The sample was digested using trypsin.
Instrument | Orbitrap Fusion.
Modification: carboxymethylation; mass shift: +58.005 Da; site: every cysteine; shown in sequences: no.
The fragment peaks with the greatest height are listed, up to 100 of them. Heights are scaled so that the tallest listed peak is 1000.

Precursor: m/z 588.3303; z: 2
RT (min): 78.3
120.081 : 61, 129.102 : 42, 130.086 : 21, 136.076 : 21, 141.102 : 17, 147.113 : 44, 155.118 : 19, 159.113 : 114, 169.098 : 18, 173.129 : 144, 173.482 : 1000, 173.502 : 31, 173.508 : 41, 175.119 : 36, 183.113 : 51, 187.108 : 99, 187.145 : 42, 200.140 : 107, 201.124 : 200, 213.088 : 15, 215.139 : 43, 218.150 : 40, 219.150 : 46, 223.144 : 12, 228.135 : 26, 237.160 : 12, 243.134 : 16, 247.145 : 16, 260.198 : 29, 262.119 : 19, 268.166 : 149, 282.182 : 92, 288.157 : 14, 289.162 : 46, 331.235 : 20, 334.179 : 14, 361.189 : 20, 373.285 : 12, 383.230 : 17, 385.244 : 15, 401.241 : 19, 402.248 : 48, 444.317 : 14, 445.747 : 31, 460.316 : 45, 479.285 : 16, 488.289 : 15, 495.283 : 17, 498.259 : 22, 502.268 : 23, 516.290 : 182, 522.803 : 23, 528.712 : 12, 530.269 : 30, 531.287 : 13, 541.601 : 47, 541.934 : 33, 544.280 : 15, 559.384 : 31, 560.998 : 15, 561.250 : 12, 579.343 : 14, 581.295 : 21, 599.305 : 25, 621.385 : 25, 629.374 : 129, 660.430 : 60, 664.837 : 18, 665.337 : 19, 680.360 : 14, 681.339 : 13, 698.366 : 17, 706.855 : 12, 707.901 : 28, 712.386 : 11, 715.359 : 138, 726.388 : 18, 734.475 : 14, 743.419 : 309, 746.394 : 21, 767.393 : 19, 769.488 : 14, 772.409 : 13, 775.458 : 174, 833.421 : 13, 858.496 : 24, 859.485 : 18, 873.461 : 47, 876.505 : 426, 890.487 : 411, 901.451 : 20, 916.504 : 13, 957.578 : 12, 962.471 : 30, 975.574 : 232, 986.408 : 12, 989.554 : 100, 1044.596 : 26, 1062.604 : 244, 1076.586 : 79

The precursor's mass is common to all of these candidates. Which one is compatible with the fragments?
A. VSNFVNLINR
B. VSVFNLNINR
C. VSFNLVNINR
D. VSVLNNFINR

Option: B; peptide: VSVFNLNINR.

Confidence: 99%
Annotation:
- 120.08: immonium F
- 159.11: a2
- 169.10: b2-18
- 175.12: y1
- 187.11: b2
- 268.17: b3-18
- 289.16: y2
- 334.18: internal-SVF
- 361.19: internal-VFN
- 402.25: y3
- 445.75: y7(2+)
- 495.28: y8(2+)
- 516.29: y4
- 629.37: y5
- 726.39: y6-17
- 743.42: y6
- 873.46: y7-17
- 890.49: y7
- 989.55: y8
- 1076.59: y9